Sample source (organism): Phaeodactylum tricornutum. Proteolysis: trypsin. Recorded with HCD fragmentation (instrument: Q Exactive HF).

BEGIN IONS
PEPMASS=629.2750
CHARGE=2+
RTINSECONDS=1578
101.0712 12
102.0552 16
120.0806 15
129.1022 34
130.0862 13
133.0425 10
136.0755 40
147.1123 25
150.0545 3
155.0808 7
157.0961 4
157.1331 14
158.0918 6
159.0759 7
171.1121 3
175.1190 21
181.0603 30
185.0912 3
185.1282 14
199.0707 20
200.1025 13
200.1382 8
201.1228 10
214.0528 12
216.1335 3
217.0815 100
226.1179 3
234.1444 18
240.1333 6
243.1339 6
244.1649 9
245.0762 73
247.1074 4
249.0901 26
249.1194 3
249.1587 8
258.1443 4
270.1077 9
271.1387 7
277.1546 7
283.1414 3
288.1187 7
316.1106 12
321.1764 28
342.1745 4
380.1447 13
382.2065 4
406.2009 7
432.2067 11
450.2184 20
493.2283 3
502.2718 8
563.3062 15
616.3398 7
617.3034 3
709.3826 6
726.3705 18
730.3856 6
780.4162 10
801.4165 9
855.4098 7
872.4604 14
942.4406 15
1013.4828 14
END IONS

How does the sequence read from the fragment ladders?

Since the precursor at m/z 629.2750 has charge 2+, its neutral mass is 1256.535 Da.

y ions, from the C-terminus, starting at water plus a proton (19.018):
y1 147.1123: +128.0945 = K
y2 234.1444: +87.0321 = S
y3 321.1764: +87.0320 = S
y4 450.2184: +129.0420 = E
y5 563.3062: +113.0878 = L/I
y6 726.3705: +163.0643 = Y
y7 855.4098: +129.0393 = E
y8 942.4406: +87.0308 = S
y9 1013.4828: +71.0422 = A
Gap from the last y ion to MH+: 244.06 = perhaps D + E (order unknown)

b series (read from the N-terminus; start 1.007, a proton):
b2 245.0762: +244.0689 = perhaps D + E, or M(+15.99) + P (order unknown)
b3 316.1106: +71.0344 = A

Result: [244.0689]ASEYLESSK, incomplete where a mass is shown. I and L are not distinguished.

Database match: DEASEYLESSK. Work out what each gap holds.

Gap 244.0689 -> DE (244.070)
Whole peptide: calculated 1256.541 Da, measured 1256.535.

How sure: 99%
Peak identities:
mz,ion
147.1123,y1
234.1444,y2
321.1764,y3
450.2184,y4
563.3062,y5
726.3705,y6
855.4098,y7
942.4406,y8
1013.4828,y9
245.0762,b2
316.1106,b3
129.1022,y1-H2O
130.0862,y1-NH3
216.1335,y2-H2O
432.2067,y4-H2O
217.0815,a2
288.1187,a3
159.0759,int(AS)
243.1339,int(LE)
249.1587,int(YL-CO)
277.1546,int(YL)
380.1447,int(SEY)
493.2283,int(SEYL)
102.0552,imm(E)
136.0755,imm(Y)
Likely interfering peptide: IAAQAALDQAGAR (2+, m/z 628.34): y1 175.1190, b2 185.1282, y5 502.2718, y6 617.3034, y7 730.3856, y8 801.4165, y9 872.4604